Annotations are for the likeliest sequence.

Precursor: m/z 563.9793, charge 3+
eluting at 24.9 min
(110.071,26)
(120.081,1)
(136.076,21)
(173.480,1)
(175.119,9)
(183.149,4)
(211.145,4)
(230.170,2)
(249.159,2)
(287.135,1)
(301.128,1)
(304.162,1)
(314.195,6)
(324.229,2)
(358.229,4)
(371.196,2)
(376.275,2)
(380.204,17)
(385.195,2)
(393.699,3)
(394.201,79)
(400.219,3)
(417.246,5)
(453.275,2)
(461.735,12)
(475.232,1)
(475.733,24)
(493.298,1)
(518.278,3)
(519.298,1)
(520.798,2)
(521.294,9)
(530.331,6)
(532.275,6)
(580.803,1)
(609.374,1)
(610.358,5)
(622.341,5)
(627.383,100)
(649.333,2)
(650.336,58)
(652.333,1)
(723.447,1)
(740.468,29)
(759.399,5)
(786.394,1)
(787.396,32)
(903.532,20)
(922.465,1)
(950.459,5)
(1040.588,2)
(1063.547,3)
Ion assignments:
  110.071 imm. H
  136.076 imm. Y
  175.119 y(1)
  183.149 LP-28 internal
  211.145 LP internal
  230.170 intact tag
  287.135 y(2)-17
  301.128 HY internal
  304.162 y(2)
  314.195 y(5)^2
  324.229 LPI internal
  358.229 b(1)
  385.195 b(4)-18^2
  394.201 b(4)^2
  400.219 y(3)-17
  417.246 y(3)
  475.733 b(5)^2
  493.298 a(2)
  520.798 y(8)^2
  521.294 b(2)
  530.331 y(4)
  532.275 b(6)^2
  580.803 b(7)^2
  609.374 y(5)-18
  610.358 y(5)-17
  622.341 a(3)
  627.383 y(5)
  650.336 b(3)
  723.447 y(6)-17
  740.468 y(6)
  759.399 a(4)
  787.396 b(4)
  903.532 y(7)
  922.465 a(5)
  950.459 b(5)
  1040.588 y(8)
  1063.547 b(6)
Proposed sequence: [TMT6plex]-QYEHYLPILER
Estimated probability: 99%
Monoisotopic mass: 1688.9089 Da | Matched intensity: 91% | Bond coverage: 10 of 10 | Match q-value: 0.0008 | Source protein: Glycosyl transferase CAP10 domain-containing protein (CHLRE_09g414150v5, A0A2K3DFW8) | Location: 302-312 | Measured neutral mass: 1688.916 Da | Residues the ladder does not order: none

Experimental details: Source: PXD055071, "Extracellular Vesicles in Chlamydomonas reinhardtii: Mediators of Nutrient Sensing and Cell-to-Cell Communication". In terms of species, the sample is from Chlamydomonas reinhardtii. Sample conditions: material: extracellular vesicles from culture medium. Proteolysis: trypsin. Run on Orbitrap Fusion, fragmented with HCD.